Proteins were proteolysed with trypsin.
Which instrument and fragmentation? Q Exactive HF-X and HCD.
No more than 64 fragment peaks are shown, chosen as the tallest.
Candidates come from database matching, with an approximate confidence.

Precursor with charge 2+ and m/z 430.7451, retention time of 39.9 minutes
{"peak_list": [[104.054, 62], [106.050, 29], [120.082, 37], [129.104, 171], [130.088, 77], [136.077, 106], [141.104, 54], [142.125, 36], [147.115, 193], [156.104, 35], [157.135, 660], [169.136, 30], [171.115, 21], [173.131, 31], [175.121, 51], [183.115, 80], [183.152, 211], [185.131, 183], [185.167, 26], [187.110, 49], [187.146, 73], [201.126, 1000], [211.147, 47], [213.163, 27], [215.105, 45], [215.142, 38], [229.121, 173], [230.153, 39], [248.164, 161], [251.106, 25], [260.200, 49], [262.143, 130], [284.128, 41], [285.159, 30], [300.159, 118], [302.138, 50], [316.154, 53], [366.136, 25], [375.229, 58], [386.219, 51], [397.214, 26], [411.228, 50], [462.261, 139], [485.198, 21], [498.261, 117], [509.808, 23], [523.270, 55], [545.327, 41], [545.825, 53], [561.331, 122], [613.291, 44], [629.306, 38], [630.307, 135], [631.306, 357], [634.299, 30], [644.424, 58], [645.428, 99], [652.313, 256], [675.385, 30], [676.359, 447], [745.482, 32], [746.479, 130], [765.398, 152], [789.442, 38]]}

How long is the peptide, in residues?
It has 8 residues.

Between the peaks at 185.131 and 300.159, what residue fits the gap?
For a gap of 115.028, the match is aspartate (D), with residue mass 115.027.

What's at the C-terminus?
Lysine (K).

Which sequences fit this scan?
ALDVSLDK - secure

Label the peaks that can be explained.
129.104 is y1-18, 130.088 is y1-17, 147.115 is y1, 157.135 is a2, 185.131 is b2, 262.143 is y2, 284.128 is int DVS-18, 300.159 is b3, 302.138 is int DVS, 316.154 is int SLD, 375.229 is y3, 386.219 is y7-18(2+), 462.261 is y4, 561.331 is y5, 676.359 is y6, 789.442 is y7

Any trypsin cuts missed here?
None were missed.